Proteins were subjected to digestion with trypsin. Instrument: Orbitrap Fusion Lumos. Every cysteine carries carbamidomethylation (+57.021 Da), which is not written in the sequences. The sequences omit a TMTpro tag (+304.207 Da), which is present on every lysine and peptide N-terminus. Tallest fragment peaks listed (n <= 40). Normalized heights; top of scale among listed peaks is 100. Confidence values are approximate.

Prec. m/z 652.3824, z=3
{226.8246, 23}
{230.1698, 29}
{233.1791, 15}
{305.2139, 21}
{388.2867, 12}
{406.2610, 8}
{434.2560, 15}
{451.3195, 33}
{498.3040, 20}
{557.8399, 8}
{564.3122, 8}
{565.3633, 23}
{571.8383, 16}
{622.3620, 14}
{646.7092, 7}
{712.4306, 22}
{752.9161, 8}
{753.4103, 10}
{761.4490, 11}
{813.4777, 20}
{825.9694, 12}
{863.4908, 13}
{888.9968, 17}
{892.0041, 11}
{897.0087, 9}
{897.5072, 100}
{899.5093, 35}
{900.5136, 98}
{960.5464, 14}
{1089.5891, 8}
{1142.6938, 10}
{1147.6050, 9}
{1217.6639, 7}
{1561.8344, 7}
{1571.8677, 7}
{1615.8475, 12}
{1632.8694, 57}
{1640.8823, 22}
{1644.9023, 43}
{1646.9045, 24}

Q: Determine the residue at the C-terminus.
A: Lysine (K)

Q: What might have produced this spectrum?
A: EKEFTFNK
Confidence: 99%

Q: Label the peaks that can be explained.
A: tag ion 305.21, a1 406.26, b1 434.26, y1 451.32, b3(2+) 498.30, y2 565.36, b4(2+) 571.84, b5(2+) 622.36, precursor-NH3(3+) 646.71, y3 712.43, b7(2+) 752.92, y7(2+) 761.45, y4 813.48, y5 960.55, y6 1089.59

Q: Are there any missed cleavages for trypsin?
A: No cut occurred after K2, so the count is 1.